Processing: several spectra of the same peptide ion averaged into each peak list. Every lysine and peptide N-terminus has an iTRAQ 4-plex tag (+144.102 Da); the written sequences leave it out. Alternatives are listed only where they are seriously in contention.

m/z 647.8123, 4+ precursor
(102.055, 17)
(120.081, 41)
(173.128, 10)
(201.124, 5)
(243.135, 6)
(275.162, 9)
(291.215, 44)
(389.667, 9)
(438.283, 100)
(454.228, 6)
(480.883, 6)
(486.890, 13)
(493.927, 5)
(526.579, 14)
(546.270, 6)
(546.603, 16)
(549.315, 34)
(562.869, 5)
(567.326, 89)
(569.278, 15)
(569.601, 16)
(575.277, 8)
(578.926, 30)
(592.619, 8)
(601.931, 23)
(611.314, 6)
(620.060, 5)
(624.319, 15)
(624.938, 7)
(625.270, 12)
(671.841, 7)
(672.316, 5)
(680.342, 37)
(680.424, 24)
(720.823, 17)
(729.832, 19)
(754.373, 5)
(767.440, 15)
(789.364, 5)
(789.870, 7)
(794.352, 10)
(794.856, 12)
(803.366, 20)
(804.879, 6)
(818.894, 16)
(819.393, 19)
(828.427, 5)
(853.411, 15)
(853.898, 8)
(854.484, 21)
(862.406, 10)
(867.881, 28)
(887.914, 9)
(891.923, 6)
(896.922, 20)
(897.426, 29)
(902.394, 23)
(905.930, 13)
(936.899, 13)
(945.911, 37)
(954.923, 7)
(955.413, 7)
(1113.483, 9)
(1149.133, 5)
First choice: ELSHS[Phospho]PPRENSFESSLEFK
Match confidence: medium
Other contenders: ELS[Phospho]HSPPRENSFESSLEFK (very low)
Too few site-determining ions to place the modification firmly.
From protein: Serine/arginine repetitive matrix protein 2 (Srrm2, Q8BTI8)
Fragment assignments (best match): 291.215 -> y1, 438.283 -> y2, 567.326 -> y3, 767.440 -> y5, 854.484 -> y6, 389.667 -> b5++, 729.832 -> b11++, 486.890 -> b11+++, 803.366 -> b12++, 867.881 -> b13++, 578.926 -> b13+++, 954.923 -> b15++, 549.315 -> y3-H2O, 275.162 -> y3-H2O++, 680.342 -> b5-H3PO4, 720.823 -> b11-H2O++, 754.373 -> b12-H3PO4++, 794.352 -> b12-H2O++, 794.856 -> b12-NH3++, 818.894 -> b13-H3PO4++, 862.406 -> b14-H3PO4++, 902.394 -> b14-H2O++, 945.911 -> b15-H2O++, 173.128 -> internal LS-CO, 201.124 -> internal LS, 243.135 -> internal LE, 102.055 -> imm. E, 120.081 -> imm. F, 819.393 -> b13-H3PO4++ 13C, 955.413 -> b15++ 13C

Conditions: The biological material was derived from Mus musculus. The data were collected using HCD fragmentation.